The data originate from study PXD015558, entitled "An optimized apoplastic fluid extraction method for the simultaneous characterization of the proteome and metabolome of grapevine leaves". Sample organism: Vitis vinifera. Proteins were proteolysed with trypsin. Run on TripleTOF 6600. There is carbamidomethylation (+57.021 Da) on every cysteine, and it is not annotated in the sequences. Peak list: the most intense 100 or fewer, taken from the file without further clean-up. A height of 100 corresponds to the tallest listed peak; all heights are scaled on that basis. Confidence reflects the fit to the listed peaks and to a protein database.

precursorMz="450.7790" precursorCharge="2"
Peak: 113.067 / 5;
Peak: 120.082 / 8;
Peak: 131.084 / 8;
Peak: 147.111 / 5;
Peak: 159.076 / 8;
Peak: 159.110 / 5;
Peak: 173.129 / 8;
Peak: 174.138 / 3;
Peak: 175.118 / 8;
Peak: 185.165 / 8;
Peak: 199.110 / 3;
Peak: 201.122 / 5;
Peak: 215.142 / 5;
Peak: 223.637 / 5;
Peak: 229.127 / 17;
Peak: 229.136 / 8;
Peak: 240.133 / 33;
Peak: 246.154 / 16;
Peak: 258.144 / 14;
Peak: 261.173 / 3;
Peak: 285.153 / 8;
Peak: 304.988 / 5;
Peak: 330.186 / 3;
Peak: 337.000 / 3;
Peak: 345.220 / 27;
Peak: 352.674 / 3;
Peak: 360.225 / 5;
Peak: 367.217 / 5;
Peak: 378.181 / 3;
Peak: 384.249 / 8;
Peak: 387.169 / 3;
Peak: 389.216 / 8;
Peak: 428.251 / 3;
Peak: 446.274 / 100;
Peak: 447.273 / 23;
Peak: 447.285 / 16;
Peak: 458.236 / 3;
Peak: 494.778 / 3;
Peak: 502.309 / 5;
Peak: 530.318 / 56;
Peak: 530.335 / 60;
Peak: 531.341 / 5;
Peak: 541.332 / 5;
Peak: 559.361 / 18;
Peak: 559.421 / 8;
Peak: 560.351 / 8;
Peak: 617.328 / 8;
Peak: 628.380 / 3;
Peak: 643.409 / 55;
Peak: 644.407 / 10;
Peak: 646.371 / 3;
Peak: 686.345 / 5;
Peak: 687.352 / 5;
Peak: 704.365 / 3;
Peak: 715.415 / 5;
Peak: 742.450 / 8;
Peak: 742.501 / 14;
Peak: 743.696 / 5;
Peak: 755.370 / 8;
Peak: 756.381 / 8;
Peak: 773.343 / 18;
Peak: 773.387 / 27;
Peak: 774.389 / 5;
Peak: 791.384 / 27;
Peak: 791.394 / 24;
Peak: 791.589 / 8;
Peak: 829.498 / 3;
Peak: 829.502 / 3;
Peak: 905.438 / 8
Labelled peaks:
131.08 a2
147.11 y1
159.08 b2
240.13 b3-H2O
258.14 b3
285.15 internal GIN
360.23 y3
428.25 b5
530.34 y5
531.34 y5 13C
541.33 b6
643.41 y6
644.41 y6 13C
742.50 y7
829.50 y8
Leading candidate: ASVLGINVK - confident
PTMs: none
Chemical formula: C40H73N11O12
Precursor error: -0.6 ppm
Share of listed intensity explained: 29%
Bond coverage: 7 of 8
Neutral mass: 899.543 Da
Residues whose order the peaks leave open: N7-V8